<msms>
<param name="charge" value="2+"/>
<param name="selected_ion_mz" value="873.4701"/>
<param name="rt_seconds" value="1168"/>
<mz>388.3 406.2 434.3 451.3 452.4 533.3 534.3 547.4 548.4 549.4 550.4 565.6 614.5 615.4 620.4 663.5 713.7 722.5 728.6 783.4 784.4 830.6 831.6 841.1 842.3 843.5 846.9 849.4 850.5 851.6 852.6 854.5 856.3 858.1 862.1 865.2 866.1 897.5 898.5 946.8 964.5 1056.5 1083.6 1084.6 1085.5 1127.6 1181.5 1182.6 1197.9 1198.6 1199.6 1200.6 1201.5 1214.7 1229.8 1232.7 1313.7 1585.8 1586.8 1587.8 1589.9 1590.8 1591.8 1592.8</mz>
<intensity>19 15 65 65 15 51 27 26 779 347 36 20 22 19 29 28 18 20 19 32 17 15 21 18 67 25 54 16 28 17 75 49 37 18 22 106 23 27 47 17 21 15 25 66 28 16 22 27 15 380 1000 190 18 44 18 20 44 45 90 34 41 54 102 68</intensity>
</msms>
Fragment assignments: 451.3 [y1 +K(+304.21)] | 548.4 [y2 +P] | 663.5 [y3 +D] | 533.3 [b2 +(+304.21)-EV] | 620.4 [b3 +S] | 783.4 [b4 +Y] | 897.5 [b5 +N] | 1083.6 [b6 +W] | 1198.6 [b7 +D] | 831.6 [y4-H2O] | 1181.5 [b7-NH3] | 406.2 [a1] | 452.4 [y1 isotope] | 549.4 [y2 isotope] | 784.4 [b4 isotope]
Matches:
#1 (+304.21)-EVSYNWDPK(+304.21), 0.99
Molecular formula: C68[13C]14H122N14[15N]4O23
Theoretical neutral mass: 1744.9281 Da
Mass error: -1.4 ppm
Cleavages seen: 7 of 8
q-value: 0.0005
Neutral mass: 1744.926 Da

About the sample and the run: Derived from Homo sapiens. HEK293T cells were subjected to Torin1 treatment or withdrawal of single amino acids, and newly synthesized proteins were labelled with azidohomoalanine, enriched on streptavidin and quantified by TMTpro 16plex. Conditions of this sample: strain: HEK293T; material: cultured cells; extract: AHA-labelled newly synthesized proteins, streptavidin enrichment. Protease: trypsin. Peptides were fragmented with CID and the spectra were recorded on Orbitrap Fusion Lumos. The fragment scans are low resolution (about ±0.5 m/z).